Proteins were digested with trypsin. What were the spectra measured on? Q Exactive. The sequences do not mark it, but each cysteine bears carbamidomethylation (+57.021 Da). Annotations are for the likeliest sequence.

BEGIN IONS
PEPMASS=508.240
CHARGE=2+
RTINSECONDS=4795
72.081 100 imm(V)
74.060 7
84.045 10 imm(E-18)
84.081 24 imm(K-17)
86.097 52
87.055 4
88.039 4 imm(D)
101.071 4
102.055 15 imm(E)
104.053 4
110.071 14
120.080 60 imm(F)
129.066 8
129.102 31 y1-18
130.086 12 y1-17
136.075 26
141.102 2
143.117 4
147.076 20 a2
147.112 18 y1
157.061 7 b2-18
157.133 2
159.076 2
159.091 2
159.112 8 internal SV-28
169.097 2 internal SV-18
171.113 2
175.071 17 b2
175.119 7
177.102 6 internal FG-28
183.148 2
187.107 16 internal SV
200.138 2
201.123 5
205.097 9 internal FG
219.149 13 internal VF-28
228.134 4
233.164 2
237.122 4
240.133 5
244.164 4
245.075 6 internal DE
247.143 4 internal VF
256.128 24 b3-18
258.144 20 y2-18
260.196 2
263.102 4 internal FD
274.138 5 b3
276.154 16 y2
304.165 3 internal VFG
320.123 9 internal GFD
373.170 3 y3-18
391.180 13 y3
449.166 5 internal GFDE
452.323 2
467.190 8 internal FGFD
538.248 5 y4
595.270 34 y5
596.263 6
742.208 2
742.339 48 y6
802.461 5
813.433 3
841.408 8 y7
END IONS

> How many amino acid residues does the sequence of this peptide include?
Its length is 9 residues.

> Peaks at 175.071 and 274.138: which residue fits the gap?
They sit 99.067 apart, and that matches valine (V) (residue mass 99.068).

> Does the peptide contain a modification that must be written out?
None.

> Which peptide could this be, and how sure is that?
SSVFGFDEK
Probability: 99%

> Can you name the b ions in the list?
b2 and b3.